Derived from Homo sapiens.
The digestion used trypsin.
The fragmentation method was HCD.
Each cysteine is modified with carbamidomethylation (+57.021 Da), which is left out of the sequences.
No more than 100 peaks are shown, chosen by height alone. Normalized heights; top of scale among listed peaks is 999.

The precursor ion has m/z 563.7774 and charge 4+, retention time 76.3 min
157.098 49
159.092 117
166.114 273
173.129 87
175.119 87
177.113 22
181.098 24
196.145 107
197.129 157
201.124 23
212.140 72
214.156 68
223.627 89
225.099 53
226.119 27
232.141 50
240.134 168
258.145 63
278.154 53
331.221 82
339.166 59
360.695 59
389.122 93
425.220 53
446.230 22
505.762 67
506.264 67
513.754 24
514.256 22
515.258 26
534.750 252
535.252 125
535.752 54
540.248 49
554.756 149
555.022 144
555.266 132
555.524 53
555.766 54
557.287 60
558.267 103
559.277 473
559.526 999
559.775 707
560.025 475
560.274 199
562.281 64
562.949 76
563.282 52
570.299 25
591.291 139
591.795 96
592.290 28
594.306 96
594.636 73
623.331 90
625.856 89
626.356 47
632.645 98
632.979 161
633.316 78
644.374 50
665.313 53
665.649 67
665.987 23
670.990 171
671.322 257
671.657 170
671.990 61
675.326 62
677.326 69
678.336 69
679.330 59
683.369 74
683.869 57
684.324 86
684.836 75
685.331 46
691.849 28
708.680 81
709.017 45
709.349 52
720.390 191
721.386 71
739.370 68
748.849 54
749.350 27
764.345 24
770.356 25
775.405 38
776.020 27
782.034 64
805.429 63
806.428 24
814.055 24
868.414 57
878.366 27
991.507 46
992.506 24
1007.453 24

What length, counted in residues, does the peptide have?
A total of 17 residues.

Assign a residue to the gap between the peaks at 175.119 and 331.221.
The gap equals 156.102 and corresponds to arginine (R), which has a residue mass of 156.101.

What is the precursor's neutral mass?
Mass (neutral) 2251.080 Da, computed as (m/z − 1.00728) × 4.

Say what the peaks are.
175.119 y1 +R | 331.221 y2 +R | 166.114 y2++ | 223.627 y3++ +D | 534.750 y8++ | 591.291 y9++ +L | 684.324 y10++ +W | 748.849 y11++ +E | 594.306 y13+++ +RK | 632.645 y14+++ +D | 670.990 y15+++ +D | 708.680 y16+++ +I | 557.287 y4-H2O | 558.267 y4-NH3 | 675.326 y10-H2O++ | 339.166 b3-H2O | 739.370 b6-NH3 | 868.414 b7-NH3 | 691.849 b11-NH3++ | 214.156 a2 | 559.277 parent-H2O++++ | 559.526 parent-NH3++++ | 240.134 internal KE-H2O | 258.145 internal KE | 515.258 internal DDRK | 159.092 Imm-W | 535.252 y8++ 13C | 535.752 y8++ 13C2 | 559.775 parent-NH3++++ 13C | 560.025 parent-NH3++++ 13C2 | 560.274 parent-NH3++++ 13C3 | 591.795 y9++ 13C | 594.636 y13+++ 13C | 632.979 y14+++ 13C | 633.316 y14+++ 13C2 | 671.322 y15+++ 13C | 671.657 y15+++ 13C2 | 671.990 y15+++ 13C3 | 709.017 y16+++ 13C | 709.349 y16+++ 13C2 | 749.350 y11++ 13C

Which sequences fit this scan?
QIDDRKEWLTNFMEDRR
Match probability: 99%

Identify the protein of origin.
DNA topoisomerase 2-alpha (TOP2A, P11388), residues 657 to 673.